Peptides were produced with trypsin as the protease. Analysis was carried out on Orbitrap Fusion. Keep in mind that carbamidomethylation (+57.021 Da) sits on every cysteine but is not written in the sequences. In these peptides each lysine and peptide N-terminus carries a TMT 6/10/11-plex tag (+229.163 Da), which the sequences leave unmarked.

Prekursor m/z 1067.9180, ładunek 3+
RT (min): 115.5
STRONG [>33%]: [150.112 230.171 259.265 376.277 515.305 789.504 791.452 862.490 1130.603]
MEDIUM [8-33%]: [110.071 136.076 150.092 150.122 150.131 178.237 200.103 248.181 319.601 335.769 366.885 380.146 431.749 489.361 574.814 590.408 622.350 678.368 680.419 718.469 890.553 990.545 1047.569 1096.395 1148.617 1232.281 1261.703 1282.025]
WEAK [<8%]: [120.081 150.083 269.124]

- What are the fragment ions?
  136.076: Imm-Y, 200.103: internal AQ, 230.171: tag ion, 376.277: y1+, 380.146: internal YTD, 489.361: y2+, 515.305: b3+, 590.408: y3+, 678.368: b4+, 718.469: y4+, 789.504: y5+, 791.452: b5+, 862.490: b6+, 890.553: y6+, 990.545: b7+, 1047.569: b8+, 1130.603: b9-H2O+, 1148.617: b9+, 1261.703: b10+

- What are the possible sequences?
  GIDYLAQGTLYTDIIESGTATAQTIK
Certainty: 99%
Not ruled out: nothing close

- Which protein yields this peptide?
  GMP synthase [glutamine-hydrolyzing] (guaA, P29727), residues 319 to 344.

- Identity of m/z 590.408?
  Identity of m/z 590.408: y3+ - the last 3 residues (TIK), charge 1+.

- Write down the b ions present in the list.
  b3, b4, b5, b6, b7, b8, b9 and b10.